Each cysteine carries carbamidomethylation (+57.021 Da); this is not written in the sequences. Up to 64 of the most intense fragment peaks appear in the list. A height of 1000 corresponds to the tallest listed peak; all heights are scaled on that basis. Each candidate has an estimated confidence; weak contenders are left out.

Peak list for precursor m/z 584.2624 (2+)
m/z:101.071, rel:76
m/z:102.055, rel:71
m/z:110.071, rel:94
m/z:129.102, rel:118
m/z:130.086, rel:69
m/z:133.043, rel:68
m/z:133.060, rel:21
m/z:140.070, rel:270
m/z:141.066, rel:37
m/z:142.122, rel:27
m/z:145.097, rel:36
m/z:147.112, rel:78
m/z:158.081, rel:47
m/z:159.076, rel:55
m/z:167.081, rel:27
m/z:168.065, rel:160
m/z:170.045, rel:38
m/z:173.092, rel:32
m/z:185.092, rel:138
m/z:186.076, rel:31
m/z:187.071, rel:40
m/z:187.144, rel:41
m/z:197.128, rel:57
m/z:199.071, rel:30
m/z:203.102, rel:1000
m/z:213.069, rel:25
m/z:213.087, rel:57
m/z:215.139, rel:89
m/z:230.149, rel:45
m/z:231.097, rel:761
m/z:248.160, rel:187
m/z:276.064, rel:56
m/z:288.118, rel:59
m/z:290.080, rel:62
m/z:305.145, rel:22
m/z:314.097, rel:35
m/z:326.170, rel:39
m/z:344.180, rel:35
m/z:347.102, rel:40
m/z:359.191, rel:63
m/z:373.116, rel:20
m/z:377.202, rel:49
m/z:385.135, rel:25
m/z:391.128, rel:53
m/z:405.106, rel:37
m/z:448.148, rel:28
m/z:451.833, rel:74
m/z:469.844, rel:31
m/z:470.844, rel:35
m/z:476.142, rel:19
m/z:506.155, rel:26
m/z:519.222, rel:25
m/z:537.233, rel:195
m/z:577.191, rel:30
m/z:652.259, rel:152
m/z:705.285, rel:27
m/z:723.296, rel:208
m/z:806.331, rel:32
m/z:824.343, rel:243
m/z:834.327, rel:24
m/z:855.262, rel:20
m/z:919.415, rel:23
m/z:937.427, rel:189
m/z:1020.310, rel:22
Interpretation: TELTADCETK
Posterior probability: 0.99
Modified residues: only the fixed ones
Formula: C46H78N12O21S
Intensity explained: 77%
Precursor neutral mass: 1166.510 Da
Order not shown by the fragments: T1-E2
Labelled peaks: 102.055 is E immonium; 129.102 is y1-H2O; 130.086 is y1-NH3; 133.043 is C(cam) immonium; 145.097 is int(TA-CO); 147.112 is y1; 159.076 is int(AD-CO); 173.092 is int(TA); 187.071 is int(AD); 187.144 is int(LT-CO); 197.128 is int(LT-H2O); 203.102 is a2; 213.087 is b2-H2O; 215.139 is int(LT); 230.149 is y2-H2O; 231.097 is b2; 248.160 is y2; 276.064 is int(DC); 288.118 is int(TAD); 290.080 is int(CE); 326.170 is b3-H2O; 344.180 is b3; 347.102 is int(ADC); 359.191 is y3-H2O; 373.116 is int(CET-H2O); 377.202 is y3; 391.128 is int(CET); 405.106 is int(DCE); 448.148 is int(TADC); 476.142 is int(ADCE); 506.155 is int(DCET); 519.222 is y4-H2O; 537.233 is y4; 652.259 is y5; 705.285 is y6-H2O; 723.296 is y6; 806.331 is y7-H2O; 824.343 is y7; 919.415 is y8-H2O; 937.427 is y8

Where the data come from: Organism: Rattus norvegicus. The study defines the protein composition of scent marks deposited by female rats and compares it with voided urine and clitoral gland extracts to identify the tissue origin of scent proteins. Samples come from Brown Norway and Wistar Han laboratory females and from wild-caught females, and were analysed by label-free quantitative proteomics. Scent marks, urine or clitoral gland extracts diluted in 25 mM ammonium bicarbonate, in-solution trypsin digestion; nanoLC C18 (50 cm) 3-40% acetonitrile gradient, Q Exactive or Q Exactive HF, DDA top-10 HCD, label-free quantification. The sample: method: nanoLC-MS/MS, data-dependent acquisition, label-free. The sample was digested using trypsin.